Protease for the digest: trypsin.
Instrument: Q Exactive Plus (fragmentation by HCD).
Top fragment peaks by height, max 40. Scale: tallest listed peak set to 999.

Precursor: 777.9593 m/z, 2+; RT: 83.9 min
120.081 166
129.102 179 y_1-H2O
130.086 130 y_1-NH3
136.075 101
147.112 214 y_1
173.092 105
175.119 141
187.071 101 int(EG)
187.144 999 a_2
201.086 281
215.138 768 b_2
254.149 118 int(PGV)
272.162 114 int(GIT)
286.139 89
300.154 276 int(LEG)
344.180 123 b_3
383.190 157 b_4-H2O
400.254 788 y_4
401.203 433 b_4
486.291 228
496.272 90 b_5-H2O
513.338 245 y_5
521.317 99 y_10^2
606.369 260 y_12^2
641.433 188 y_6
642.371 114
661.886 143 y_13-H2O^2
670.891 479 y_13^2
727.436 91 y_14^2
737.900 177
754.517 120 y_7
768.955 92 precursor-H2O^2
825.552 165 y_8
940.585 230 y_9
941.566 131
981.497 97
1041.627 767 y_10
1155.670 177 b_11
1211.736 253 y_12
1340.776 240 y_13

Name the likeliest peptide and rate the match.
TLEGITDALKLPGVK
Certainty: very strong, 99%

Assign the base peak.
The annotation at m/z 187.144 is a_2, which stands for the first 2 residues (TL), charge 1+, minus CO.

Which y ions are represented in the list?
y1, y4, y5, y6, y7, y8, y9, y10, y12, y13 and y14.

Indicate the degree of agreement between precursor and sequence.
The error is +0.8 ppm, given a calculated m/z of 777.9587.